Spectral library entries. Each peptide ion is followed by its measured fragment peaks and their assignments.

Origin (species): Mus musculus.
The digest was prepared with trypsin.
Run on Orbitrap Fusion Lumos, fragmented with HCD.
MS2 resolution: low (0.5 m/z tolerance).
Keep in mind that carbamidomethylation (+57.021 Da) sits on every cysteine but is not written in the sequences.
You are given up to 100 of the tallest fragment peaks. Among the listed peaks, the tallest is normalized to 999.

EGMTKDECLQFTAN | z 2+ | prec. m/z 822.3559
110.25 | 195
120.24 | 949 imm F
121.29 | 226
129.19 | 880
130.23 | 403
133.15 | 999 y1
145.20 | 201
147.08 | 371
173.08 | 451
187.21 | 482 b2
199.11 | 193
201.12 | 198
203.13 | 214
204.10 | 868 y2
221.16 | 222
231.26 | 626
242.25 | 540
244.30 | 403
246.22 | 220
249.18 | 352
258.38 | 351
261.26 | 231
271.29 | 208
272.30 | 623
275.16 | 276
276.37 | 679
289.28 | 402
302.20 | 329
305.33 | 777 y3
342.33 | 447
346.09 | 239
359.41 | 294
360.33 | 240
367.07 | 194
371.36 | 206
373.15 | 209
374.03 | 305
388.11 | 295
389.35 | 203
396.40 | 219
401.10 | 394
402.13 | 279
426.70 | 193
434.17 | 348
452.35 | 492 y4
462.44 | 268
470.63 | 195
476.05 | 298
482.97 | 196
485.31 | 241
486.21 | 292
530.45 | 217 b5-NH3
532.62 | 196
541.40 | 286
547.17 | 223 b5
560.99 | 251
564.73 | 193
580.24 | 217 y5
583.53 | 212
588.25 | 397
594.36 | 191
596.83 | 791
626.94 | 228
638.49 | 217
644.23 | 267 b6-H2O
646.37 | 408
655.11 | 364
656.50 | 238
661.59 | 528
670.39 | 597
671.31 | 212
672.51 | 226
689.14 | 218
690.06 | 292
693.55 | 270 y6
703.19 | 356
704.09 | 243
709.48 | 199
711.89 | 992
712.51 | 404
716.35 | 398
720.76 | 636
721.87 | 283
727.11 | 228
733.09 | 263
733.84 | 196
738.00 | 251
738.63 | 263
747.59 | 581
752.05 | 300
769.06 | 277
779.81 | 197
791.46 | 250 b7
805.00 | 255
816.59 | 366
1040.04 | 267
1064.42 | 356 b9
1151.65 | 221
1192.39 | 402 b10
1269.67 | 203
Reliability: 0.99